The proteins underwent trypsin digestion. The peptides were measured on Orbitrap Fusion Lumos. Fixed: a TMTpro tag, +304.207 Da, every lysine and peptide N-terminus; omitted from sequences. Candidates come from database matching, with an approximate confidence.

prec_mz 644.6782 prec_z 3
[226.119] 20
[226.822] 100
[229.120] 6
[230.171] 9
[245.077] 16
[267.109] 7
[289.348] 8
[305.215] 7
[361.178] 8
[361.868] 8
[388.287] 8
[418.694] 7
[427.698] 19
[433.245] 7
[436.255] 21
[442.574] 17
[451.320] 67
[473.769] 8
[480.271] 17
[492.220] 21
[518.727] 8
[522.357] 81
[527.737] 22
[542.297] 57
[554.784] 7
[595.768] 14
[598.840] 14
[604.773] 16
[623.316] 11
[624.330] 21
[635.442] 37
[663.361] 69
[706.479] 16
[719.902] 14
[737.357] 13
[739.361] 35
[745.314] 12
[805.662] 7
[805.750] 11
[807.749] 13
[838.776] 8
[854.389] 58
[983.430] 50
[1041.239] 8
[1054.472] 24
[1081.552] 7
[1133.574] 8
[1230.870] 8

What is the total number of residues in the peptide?
13 residues.

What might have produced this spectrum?
MSTDDEAATAIAK, firm, 99%

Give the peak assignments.
305.215  tag ion
436.255  b1
451.320  y1
522.357  y2
624.330  b3
635.442  y3
706.479  y4
739.361  b4
854.389  b5
983.430  b6
1054.472  b7

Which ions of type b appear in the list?
b1, b3, b4, b5, b6 and b7.

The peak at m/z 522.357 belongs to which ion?
m/z 522.357 is due to y2, that is, the last 2 residues (AK), charge 1+.

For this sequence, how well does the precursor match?
The calculated value is m/z 644.6795, and the resulting error is -2.0 ppm.

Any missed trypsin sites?
Count: 0.